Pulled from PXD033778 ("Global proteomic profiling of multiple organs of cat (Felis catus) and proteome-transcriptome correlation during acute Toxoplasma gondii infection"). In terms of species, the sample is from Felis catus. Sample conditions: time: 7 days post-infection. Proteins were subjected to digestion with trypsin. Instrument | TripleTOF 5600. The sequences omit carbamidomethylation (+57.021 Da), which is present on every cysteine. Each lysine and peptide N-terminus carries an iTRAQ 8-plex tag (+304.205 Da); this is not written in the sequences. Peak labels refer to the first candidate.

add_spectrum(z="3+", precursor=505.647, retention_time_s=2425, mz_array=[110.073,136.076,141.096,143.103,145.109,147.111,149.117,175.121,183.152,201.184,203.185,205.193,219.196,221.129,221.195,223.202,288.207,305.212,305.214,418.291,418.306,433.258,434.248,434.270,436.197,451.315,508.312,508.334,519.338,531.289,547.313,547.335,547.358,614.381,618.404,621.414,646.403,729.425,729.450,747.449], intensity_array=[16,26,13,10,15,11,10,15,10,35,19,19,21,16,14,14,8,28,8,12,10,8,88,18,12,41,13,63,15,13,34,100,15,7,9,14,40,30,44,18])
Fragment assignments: 305.212 -> cleaved tag, 434.248 -> b1, 451.315 -> y1, 508.334 -> y2, 519.338 -> a2, 547.335 -> b2, 618.404 -> a3, 621.414 -> y3, 646.403 -> b3, 747.449 -> b4
Best match: ELVTFLGK
Certainty: confident, 99%
Elemental formula: C57[13C]14H119N15[15N]2O18 | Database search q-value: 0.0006 | Protein: Short chain dehydrogenase/reductase family 16C member 5 (SDR16C5, A0ABI7XZJ0) | Stretches of unproven order: none